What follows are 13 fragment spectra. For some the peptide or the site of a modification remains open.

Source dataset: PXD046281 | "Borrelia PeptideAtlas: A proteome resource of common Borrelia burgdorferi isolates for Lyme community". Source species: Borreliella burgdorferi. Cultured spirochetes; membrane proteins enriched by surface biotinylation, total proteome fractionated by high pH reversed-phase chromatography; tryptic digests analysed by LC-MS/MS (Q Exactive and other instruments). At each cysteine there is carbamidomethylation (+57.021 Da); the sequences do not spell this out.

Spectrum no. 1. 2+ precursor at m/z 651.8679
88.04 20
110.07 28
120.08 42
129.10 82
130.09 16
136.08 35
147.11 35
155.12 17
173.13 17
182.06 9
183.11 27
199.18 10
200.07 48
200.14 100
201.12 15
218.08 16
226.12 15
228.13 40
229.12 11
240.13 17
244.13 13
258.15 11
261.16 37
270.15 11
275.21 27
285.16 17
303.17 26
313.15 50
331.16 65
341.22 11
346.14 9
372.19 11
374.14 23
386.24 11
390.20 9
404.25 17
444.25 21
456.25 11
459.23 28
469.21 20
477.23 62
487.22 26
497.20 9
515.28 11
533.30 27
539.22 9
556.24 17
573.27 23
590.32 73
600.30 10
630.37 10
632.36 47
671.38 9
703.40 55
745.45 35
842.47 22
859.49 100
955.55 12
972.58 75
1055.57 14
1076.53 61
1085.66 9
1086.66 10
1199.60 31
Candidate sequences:
1. [+42.0106]-SSLLNIVEEKK isolated at M+1 - 99%
PTMs: acetylation on the N-terminus
Residues the ladder does not order: S1-S2
Assigned peaks:
y1 147.11
y2 275.21
y3 404.25
y4 533.30
y5 632.36
y6 745.45
y7 859.49
y8 972.58
y9 1085.66
y1-H2O 129.10
y1-NH3 130.09
y3-H2O 386.24
y4-H2O 515.28
y7-NH3 842.47
y8-NH3 955.55
internal LLN 341.22
internal NIVE 456.25
y9+i 1086.66

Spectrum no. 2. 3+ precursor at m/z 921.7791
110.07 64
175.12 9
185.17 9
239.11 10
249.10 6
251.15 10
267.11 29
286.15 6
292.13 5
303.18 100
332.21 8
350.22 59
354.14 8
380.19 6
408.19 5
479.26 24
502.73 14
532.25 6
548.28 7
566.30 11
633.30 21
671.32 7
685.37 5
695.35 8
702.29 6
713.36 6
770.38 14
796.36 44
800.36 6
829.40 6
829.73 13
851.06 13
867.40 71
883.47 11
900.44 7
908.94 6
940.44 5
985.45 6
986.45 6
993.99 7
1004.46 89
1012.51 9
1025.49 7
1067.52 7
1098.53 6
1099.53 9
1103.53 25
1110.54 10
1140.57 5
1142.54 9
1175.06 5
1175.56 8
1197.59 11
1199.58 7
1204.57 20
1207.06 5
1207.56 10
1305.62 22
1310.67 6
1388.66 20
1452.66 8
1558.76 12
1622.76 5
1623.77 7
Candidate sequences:
1. VLHESFGIEQGLM[+15.9949]TTVHAYTNDQR isolated at M+1 - 99%
PTMs: oxidation on M13
Residues the ladder does not order: V1-H3, N21-D22
Assigned peaks:
y1 175.12
y2 303.18
y4 532.25
y5 633.30
y6 796.36
y7 867.40
y8 1004.46
y8²⁺ 502.73
y9 1103.53
y10 1204.57
y11 1305.62
y12 1452.66
y14 1622.76
y16²⁺ 940.44
y18²⁺ 1025.49
y20²⁺ 1142.54
y21²⁺ 1207.06
b3 350.22
b4 479.26
b5 566.30
b6 713.36
b7 770.38
b8 883.47
b9 1012.51
b10 1140.57
b11 1197.59
b12 1310.67
b14 1558.76
y2-NH3 286.15
y8-H2O 986.45
y12-CH4SO 1388.66
y20-CH4SO²⁺ 1110.54
y21-CH4SO²⁺ 1175.06
b3-H2O 332.21
b5-H2O 548.28
b6-H2O 695.35
a2 185.17
a6 685.37
internal HE-CO 239.11
internal HE-H2O 249.10
internal LH 251.15
internal HE 267.11
internal SFG 292.13
internal HES 354.14
internal LHE 380.19
Imm-H 110.07
y21-CH4SO²⁺+i 1175.56
y21²⁺+i 1207.56
y14+i 1623.77

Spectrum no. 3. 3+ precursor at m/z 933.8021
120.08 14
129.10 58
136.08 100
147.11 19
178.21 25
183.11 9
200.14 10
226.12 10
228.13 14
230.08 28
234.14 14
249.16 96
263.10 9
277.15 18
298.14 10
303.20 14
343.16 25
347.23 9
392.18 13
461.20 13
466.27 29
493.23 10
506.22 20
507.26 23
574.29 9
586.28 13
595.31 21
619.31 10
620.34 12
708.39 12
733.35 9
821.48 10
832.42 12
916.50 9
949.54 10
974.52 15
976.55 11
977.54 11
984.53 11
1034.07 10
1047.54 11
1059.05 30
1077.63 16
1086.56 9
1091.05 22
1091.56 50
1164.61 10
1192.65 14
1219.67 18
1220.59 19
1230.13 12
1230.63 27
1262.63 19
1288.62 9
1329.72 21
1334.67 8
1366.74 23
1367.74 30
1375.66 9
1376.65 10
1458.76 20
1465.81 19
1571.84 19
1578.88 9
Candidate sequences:
1. YIDNISM[+15.9949]DFILEHDKQLIEYGVK - 99%
PTMs: oxidation on M7
Residues the ladder does not order: Y1-I2, M7-D8, F9-I10, G21-V22
Assigned peaks:
y1 147.11
y3 303.20
y4 466.27
y5 595.31
y6 708.39
y7 821.48
y8 949.54
y9 1077.63
y10 1192.65
y11 1329.72
y12 1458.76
y13 1571.84
y15²⁺ 916.50
y17²⁺ 1047.54
y18²⁺ 1091.05
b2 277.15
b3 392.18
b4 506.22
b5 619.31
y1-H2O 129.10
y18-CH4SO²⁺ 1059.05
a2 249.16
internal NI-CO 200.14
internal NI 228.13
internal DN 230.08
internal DF 263.10
internal IDN 343.16
Imm-F 120.08
Imm-Y 136.08
y18²⁺+i 1091.56

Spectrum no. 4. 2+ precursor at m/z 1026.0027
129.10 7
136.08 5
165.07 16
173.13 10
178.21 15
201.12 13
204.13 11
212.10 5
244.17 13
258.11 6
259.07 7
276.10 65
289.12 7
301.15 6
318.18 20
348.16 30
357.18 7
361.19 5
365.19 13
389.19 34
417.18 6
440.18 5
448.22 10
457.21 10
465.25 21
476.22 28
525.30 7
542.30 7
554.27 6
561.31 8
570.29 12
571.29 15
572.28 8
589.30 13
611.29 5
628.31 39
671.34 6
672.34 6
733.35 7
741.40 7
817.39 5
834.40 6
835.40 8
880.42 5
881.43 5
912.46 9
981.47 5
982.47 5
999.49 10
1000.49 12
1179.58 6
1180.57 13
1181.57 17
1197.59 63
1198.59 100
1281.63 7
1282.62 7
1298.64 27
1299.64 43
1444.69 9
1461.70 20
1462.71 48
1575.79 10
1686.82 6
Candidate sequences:
1. SIM[+15.9949]QLYTPTSGNIYFNGK isolated at M+1 - 99%
PTMs: oxidation on M3
Residues the ladder does not order: S1-I2, P8-T9, G11-N12, G17-K18
Assigned peaks:
y2 204.13
y3 318.18
y4 465.25
y5 628.31
y6 741.40
y8 912.46
y9 999.49
y11 1197.59
y12 1298.64
y13 1461.70
b2 201.12
b3 348.16
b4 476.22
b5 589.30
y1-H2O 129.10
y3-NH3 301.15
y4-NH3 448.22
y5-NH3 611.29
y9-NH3 982.47
y11-H2O 1179.58
y11-NH3 1180.57
y13-NH3 1444.69
b5-CH4SO 525.30
b5-H2O 571.29
b7-H2O 835.40
a2 173.13
a5 561.31
internal M[+15.9949]Q 276.10
internal IM[+15.9949]Q 389.19
internal PTSGN 457.21
internal PTSGNI 570.29
Imm-Y 136.08
y9+i 1000.49
y11-NH3+i 1181.57
y11+i 1198.59
y12+i 1299.64
y13+i 1462.71

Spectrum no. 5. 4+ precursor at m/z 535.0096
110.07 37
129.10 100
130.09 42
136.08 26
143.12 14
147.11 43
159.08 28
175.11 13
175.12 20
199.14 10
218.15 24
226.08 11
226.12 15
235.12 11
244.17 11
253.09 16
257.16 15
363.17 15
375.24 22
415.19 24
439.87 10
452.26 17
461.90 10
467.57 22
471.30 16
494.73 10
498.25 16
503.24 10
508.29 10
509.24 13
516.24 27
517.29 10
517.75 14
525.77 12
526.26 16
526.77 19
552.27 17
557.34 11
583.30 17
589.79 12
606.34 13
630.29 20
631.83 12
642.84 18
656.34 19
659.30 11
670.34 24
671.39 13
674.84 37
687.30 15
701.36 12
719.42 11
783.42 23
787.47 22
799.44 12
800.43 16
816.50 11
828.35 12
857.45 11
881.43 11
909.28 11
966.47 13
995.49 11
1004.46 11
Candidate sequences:
1. REETNGTGIEEHIAM[+15.9949]PHAK isolated at M+1 - 99%
PTMs: oxidation on M15
Residues the ladder does not order: R1-E3, G8-I9, E10-H12, A14-M15, P16-H17
Assigned peaks:
y1 147.11
y2 218.15
y4 452.26
y6 670.34
y7 783.42
y10²⁺ 589.79
y12²⁺ 674.84
b3 415.19
b4 516.24
b5 630.29
b6 687.30
y1-H2O 129.10
y1-NH3 130.09
y6-CH4SO 606.34
y7-CH4SO 719.42
y12-CH4SO²⁺ 642.84
b8-NH3 828.35
internal IEEH 509.24
Imm-H 110.07

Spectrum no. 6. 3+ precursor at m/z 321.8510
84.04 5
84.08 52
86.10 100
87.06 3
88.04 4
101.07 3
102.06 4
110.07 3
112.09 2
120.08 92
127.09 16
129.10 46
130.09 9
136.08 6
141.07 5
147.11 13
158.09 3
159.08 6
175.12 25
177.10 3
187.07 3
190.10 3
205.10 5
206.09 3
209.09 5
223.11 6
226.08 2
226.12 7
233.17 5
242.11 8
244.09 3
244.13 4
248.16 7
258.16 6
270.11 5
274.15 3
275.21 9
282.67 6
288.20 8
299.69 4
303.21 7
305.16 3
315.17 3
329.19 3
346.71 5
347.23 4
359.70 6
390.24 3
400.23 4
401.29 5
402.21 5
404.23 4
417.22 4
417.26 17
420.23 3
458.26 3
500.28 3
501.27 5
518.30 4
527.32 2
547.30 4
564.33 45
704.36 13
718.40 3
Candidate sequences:
1. [+42.0106]-IDKFNKR isolated at M+1 - 90%
PTMs: acetylation on the N-terminus
Residues the ladder does not order: none
Assigned peaks:
y1 175.12
y2 303.21
y3 417.26
y4 564.33
y4²⁺ 282.67
y5²⁺ 346.71
y6²⁺ 404.23
y1-NH3 158.09
y3-NH3 400.23
y4-NH3 547.30
y4-NH3²⁺ 274.15
internal DK 244.13
Imm-K-NH3 84.08
Imm-L/I 86.10
Imm-N 87.06
Imm-D 88.04
Imm-R-NH3 112.09
Imm-F 120.08

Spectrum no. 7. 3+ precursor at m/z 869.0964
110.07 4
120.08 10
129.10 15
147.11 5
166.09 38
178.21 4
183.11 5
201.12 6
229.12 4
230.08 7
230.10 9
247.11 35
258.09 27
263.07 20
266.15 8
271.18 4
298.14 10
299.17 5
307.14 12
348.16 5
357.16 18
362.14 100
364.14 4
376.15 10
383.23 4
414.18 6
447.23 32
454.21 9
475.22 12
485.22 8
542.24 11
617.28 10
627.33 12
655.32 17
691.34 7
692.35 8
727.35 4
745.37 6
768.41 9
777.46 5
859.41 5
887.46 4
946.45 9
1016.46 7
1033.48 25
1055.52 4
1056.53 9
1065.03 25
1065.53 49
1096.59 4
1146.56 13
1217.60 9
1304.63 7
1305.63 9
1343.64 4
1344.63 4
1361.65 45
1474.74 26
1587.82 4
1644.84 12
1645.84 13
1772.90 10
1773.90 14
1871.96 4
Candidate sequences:
1. VM[+15.9949]DIPCVGAGIIGSAISSNKYFCK isolated at M+2 - 99%
PTMs: oxidation on M2
Residues the ladder does not order: V1-M2, P5-C6, G8-A9
Assigned peaks:
y1 147.11
y2 307.14
y3 454.21
y4 617.28
y5 745.37
y6 859.41
y7 946.45
y8 1033.48
y9 1146.56
y10 1217.60
y11 1304.63
y12 1361.65
y13 1474.74
y14 1587.82
y15 1644.84
y17 1772.90
y18 1871.96
y20²⁺ 1065.03
b2 247.11
b3 362.14
b4 475.22
b10 1016.46
y1-H2O 129.10
y12-H2O 1343.64
y12-NH3 1344.63
y20-NH3²⁺ 1056.53
b2-CH4SO 183.11
b3-CH4SO 298.14
b11-CH4SO 1065.53
a4 447.23
internal IS 201.12
internal DI 229.12
internal PC-CO 230.10
internal PC 258.09
internal M[+15.9949]D 263.07
internal GAGI 299.17
internal PCV 357.16
internal M[+15.9949]DI 376.15
internal PCVG 414.18
internal PCVGA 485.22
internal PCVGAG 542.24
Imm-F 120.08
y11+i 1305.63
y15+i 1645.84
y17+i 1773.90

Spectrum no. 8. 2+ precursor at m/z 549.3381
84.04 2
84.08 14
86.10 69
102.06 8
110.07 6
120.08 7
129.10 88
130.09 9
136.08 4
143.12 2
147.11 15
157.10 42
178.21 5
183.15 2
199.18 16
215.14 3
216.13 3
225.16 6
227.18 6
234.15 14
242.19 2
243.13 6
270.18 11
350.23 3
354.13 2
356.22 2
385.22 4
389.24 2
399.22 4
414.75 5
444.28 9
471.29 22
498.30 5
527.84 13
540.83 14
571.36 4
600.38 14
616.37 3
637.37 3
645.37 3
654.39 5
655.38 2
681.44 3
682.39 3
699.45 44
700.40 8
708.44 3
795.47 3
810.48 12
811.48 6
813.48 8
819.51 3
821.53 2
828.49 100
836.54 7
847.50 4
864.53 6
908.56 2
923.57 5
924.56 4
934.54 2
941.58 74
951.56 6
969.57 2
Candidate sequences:
1. [+42.0106]-IIEVRPISK isolated at M+1 - 99%
PTMs: acetylation on the N-terminus
Residues the ladder does not order: P6-I7
Assigned peaks:
y1 147.11
y2 234.15
y4 444.28
y5 600.38
y6 699.45
y6²⁺ 350.23
y7 828.49
y7²⁺ 414.75
y8 941.58
y8²⁺ 471.29
y1-H2O 129.10
y1-NH3 130.09
y2-H2O 216.13
y6-H2O 681.44
y7-H2O 810.48
y7-NH3 811.48
y8-H2O 923.57
y8-NH3 924.56
internal IE-CO 215.14
internal IE 243.13
internal EVR 385.22
internal IEVR 498.30
Imm-E-H2O 84.04
Imm-K-NH3 84.08
Imm-L/I 86.10
Imm-E 102.06

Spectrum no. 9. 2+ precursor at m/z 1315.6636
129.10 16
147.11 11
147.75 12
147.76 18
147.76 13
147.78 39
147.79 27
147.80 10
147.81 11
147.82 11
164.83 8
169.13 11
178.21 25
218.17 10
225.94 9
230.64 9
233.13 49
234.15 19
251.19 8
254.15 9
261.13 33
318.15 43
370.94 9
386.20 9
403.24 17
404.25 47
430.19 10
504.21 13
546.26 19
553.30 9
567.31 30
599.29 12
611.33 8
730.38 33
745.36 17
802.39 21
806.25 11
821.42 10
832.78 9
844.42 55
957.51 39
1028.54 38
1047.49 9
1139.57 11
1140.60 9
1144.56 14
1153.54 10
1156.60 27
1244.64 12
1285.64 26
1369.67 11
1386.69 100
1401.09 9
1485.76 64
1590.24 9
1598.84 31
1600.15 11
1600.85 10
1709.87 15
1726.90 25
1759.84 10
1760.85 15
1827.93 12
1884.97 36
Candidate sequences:
1. M[+15.9949]IGIDAGAGTQIVTEQALNYYGLSK isolated at M+1 - 99%
PTMs: oxidation on M1
Residues the ladder does not order: M1-I2, I4-D5, A6-A8, G9-T10, G22-L23
Assigned peaks:
y1 147.11
y2 234.15
y4 404.25
y5 567.31
y6 730.38
y7 844.42
y8 957.51
y9 1028.54
y10 1156.60
y11 1285.64
y12 1386.69
y13 1485.76
y14 1598.84
y15 1726.90
y17 1884.97
b2 261.13
b3 318.15
b5 546.26
b8 745.36
b12 1144.56
y1-H2O 129.10
y10-NH3 1139.57
y12-NH3 1369.67
y15-NH3 1709.87
b3-CH4SO 254.15
b6-CH4SO 553.30
b6-H2O 599.29
a2 233.13
internal TEQA 430.19

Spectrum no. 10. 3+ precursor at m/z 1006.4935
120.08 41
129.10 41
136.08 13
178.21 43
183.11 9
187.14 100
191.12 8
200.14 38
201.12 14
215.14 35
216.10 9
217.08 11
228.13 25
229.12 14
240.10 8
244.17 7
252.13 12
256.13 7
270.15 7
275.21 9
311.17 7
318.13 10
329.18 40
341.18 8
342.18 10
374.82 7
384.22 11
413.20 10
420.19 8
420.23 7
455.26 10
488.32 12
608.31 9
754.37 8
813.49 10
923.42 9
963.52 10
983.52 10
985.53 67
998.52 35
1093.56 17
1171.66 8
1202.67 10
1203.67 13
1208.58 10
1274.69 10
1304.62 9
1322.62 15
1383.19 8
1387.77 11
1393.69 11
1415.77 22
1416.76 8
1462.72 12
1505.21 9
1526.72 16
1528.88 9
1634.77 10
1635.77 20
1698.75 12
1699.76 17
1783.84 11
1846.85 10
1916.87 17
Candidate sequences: unknown

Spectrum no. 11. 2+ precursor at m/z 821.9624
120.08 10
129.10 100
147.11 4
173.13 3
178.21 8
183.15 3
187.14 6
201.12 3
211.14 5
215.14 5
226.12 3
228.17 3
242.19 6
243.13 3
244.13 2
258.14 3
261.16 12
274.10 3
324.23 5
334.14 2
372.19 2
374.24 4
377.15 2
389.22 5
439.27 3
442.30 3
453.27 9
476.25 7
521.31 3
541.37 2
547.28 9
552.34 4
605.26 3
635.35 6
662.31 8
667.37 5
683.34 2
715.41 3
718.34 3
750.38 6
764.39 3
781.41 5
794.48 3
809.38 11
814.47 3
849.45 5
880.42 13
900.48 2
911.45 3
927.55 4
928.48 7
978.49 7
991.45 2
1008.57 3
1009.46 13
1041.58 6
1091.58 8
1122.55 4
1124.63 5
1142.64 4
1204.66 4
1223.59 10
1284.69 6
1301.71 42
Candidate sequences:
1. [+42.0106]-GLKPLLEVDNFINK isolated at M+1 - 99%
PTMs: acetylation on the N-terminus
Residues the ladder does not order: G1-L2
Assigned peaks:
y1 147.11
y2 261.16
y3 374.24
y4 521.31
y5 635.35
y6 750.38
y7 849.45
y8 978.49
y9 1091.58
y10 1204.66
y11 1301.71
y12²⁺ 715.41
y1-H2O 129.10
y2-NH3 244.13
y11-NH3 1284.69
internal PLL 324.23
internal DNF 377.15
internal PLLE 453.27
internal PLLEV 552.34
internal PLLEVD 667.37
Imm-F 120.08

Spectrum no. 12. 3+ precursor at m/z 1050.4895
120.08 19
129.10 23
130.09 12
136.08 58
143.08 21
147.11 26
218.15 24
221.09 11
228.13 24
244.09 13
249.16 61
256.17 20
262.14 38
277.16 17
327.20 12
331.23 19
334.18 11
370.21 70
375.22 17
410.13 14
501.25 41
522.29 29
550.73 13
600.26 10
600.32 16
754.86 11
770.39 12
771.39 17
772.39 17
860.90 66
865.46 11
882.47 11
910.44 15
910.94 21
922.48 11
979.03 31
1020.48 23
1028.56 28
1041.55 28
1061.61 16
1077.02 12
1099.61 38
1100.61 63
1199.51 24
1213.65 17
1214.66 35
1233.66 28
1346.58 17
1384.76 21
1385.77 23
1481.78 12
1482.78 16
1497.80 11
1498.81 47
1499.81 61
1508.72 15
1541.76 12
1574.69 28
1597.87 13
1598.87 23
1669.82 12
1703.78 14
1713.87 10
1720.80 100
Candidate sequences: not identified

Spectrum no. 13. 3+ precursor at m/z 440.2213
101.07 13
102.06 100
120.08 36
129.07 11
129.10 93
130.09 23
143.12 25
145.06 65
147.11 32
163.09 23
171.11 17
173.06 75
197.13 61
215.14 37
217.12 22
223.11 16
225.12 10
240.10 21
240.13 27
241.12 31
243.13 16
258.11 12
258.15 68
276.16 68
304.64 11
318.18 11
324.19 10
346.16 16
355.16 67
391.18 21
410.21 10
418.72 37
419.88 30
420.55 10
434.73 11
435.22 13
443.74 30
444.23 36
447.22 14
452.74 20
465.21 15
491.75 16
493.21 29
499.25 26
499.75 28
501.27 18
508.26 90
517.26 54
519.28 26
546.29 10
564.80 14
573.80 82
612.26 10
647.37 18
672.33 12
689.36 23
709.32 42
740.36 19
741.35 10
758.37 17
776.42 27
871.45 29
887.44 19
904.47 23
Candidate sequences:
1. [+42.0106]-ELEQEKKDEK isolated at M+1 - 90%
PTMs: acetylation on the N-terminus
Residues the ladder does not order: none
Assigned peaks:
y1 147.11
y2 276.16
y3 391.18
y4 519.28
y5 647.37
y5²⁺ 324.19
y6 776.42
y7 904.47
y7²⁺ 452.74
y8²⁺ 517.26
y9²⁺ 573.80
y1-H2O 129.10
y1-NH3 130.09
y2-H2O 258.15
y4-H2O 501.27
y7-NH3 887.44
y7-H2O²⁺ 443.74
y7-NH3²⁺ 444.23
y8-H2O²⁺ 508.26
y9-H2O²⁺ 564.80
Imm-Q 101.07
Imm-E 102.06